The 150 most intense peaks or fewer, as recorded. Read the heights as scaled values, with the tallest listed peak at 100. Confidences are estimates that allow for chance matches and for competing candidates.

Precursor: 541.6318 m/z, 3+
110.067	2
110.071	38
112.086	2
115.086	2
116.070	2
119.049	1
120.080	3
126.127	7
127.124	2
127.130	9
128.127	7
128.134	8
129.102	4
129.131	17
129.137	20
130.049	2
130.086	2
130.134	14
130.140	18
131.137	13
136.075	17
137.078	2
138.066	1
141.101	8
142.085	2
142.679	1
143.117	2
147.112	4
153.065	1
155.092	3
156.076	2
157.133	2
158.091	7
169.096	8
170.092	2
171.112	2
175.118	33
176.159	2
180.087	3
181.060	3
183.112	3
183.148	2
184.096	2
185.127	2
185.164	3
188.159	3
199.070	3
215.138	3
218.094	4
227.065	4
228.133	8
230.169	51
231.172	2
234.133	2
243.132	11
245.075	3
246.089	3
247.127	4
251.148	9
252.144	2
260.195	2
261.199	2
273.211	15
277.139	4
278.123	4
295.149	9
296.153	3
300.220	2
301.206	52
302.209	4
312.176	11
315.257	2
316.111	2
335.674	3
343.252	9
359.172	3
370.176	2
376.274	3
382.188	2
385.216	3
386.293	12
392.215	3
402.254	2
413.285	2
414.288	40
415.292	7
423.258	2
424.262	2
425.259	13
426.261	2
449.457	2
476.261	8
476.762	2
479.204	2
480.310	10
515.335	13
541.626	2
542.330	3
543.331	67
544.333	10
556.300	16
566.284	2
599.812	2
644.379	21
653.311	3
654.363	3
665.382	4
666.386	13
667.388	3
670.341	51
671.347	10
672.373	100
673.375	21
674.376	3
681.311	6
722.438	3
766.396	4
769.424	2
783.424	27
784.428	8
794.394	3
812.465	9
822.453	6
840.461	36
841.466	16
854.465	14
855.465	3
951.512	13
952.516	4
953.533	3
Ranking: {"[TMT6plex]-ALEEPALNMLHR": "99%"}
Modified residues: a TMT 6/10/11-plex tag on the N-terminus
Chemical formula: C68[13C]4H120N19[15N]O20S
Theoretical neutral mass: 1621.8813 Da
Mass error: -4.8 ppm
Explained intensity: 83%
Cleavages seen: 11 of 11
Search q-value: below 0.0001
Measured neutral mass: 1621.874 Da
Stretches of unproven order: none
Explained peaks: b4 (672.373); b3 (543.331); b1 (301.206); intact tag (230.169); y5 (670.341); b2 (414.288); imm. H (110.071); b6 (840.461); y1 (175.118); y6 (783.424); a4 (644.379); b4 M+1 (673.375); reporter ion (129.137); reporter ion (130.140); reporter ion (129.131); b6 M+1 (841.466); y4 (556.300); a1 (273.211); reporter ion (130.134); y7 (854.465); a3 (515.335); y3 (425.259); reporter ion (131.137); y8 (951.512); a2 (386.293); internal-LE (243.132); y2 (312.176); y5 M+1 (671.347); b3 M+1 (544.333); internal-LH (251.148); a6 (812.465); y2-NH3 (295.149); reporter ion (127.130); internal-LN (228.133); y6 M+1 (784.428); internal-PA (169.096); internal-PA-CO (141.101); reporter ion (128.134); y8(2+) (476.261); y1-NH3 (158.091); reporter ion (128.127); reporter ion (126.127); b2 M+1 (415.292); b6-H2O (822.453); y8 M+1 (952.516); internal-NM-CO (218.094); y6-NH3 (766.396); b1 M+1 (302.209); y6(2+) (392.215); b4-H2O (654.363); internal-LE-CO (215.138); y7 M+1 (855.465); y5-NH3 (653.311); b4 M+2 (674.376); y5(2+) (335.674); internal-LNM (359.172); y2-NH3 M+1 (296.153); internal-NM (246.089); b5 (769.424); intact tag M+1 (231.172); y8(2+) M+1 (476.762); reporter ion (127.124); y3 M+1 (426.261); internal-AL (185.127); imm. R-NH3 (112.086); internal-MLH (382.188); internal-AL-CO (157.133)

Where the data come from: The study's record names Mus musculus and Rattus norvegicus. Proteolysis was carried out with trypsin. The instrument in this experiment was Q Exactive HF.